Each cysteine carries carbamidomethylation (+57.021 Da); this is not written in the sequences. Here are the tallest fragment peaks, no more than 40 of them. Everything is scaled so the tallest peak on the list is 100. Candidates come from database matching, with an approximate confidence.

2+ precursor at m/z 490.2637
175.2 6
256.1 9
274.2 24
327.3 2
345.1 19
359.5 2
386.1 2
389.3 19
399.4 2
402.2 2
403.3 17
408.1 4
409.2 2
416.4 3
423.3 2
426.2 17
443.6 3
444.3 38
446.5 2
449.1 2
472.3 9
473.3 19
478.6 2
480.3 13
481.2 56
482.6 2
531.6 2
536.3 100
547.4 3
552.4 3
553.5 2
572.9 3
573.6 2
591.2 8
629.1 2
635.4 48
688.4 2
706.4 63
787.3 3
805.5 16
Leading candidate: SSVAVFDVR - 0.99
Elemental formula: C43H70N12O14
Monoisotopic mass: 978.5134 Da
Share of listed intensity explained: 77%
Neutral mass: 978.513 Da
Peak identities:
256.1,b3-H2O
274.2,b3 or y2
327.3,b4-H2O
389.3,y3
403.3,y7^2+
416.4,a5
426.2,b5-H2O
444.3,b5
481.2,p-H2O^2+
536.3,y4
635.4,y5
706.4,y6
805.5,y7

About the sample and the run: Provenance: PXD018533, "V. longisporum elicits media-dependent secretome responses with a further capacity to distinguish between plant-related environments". organism=Verticillium longisporum. Sample conditions: strain: Vl43; material: culture supernatant (exoproteome); medium: simulated xylem medium; time: 4 days in test medium after 4 days pre-culture. The digest was prepared with trypsin. Acquisition: CID on LTQ Orbitrap Velos. Fragment m/z values are accurate only to about 0.5.